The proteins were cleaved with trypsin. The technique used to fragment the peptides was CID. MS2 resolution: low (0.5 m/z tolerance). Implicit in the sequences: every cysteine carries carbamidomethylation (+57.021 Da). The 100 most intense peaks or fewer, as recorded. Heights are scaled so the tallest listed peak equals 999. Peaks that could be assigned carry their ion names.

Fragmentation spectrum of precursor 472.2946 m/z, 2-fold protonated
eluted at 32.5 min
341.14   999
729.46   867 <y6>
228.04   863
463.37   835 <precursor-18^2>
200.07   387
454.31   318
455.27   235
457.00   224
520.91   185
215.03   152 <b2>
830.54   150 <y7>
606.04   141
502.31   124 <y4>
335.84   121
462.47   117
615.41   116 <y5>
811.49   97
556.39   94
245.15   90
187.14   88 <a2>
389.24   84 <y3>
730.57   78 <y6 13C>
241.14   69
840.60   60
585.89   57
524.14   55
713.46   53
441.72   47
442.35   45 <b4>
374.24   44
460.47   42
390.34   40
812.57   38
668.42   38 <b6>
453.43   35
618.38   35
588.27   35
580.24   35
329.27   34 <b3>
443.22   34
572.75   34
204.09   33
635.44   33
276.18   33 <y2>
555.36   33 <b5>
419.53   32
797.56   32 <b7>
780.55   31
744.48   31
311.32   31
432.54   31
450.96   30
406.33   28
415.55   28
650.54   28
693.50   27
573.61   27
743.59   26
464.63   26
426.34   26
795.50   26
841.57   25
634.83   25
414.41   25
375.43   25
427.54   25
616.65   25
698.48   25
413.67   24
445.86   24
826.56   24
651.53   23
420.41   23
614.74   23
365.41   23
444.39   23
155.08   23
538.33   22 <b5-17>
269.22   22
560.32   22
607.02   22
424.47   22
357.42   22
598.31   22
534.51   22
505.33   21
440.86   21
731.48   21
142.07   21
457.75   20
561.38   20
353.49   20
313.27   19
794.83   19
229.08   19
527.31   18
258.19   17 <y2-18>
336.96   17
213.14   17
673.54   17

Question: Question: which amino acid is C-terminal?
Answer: K, that is, lysine.

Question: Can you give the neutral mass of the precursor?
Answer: The calculation (m/z − 1.00728) × 2 returns 942.575 Da.

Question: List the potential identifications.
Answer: LTNLLLEK
Confidence: confident
Other candidates: n/a

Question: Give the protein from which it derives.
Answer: Uncharacterized protein YfhJ (yfhJ, O31578), residues 8 to 15.

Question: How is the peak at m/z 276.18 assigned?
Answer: m/z 276.18, ion y2, the last 2 residues (EK), charge 1+.

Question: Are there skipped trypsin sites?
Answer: None present.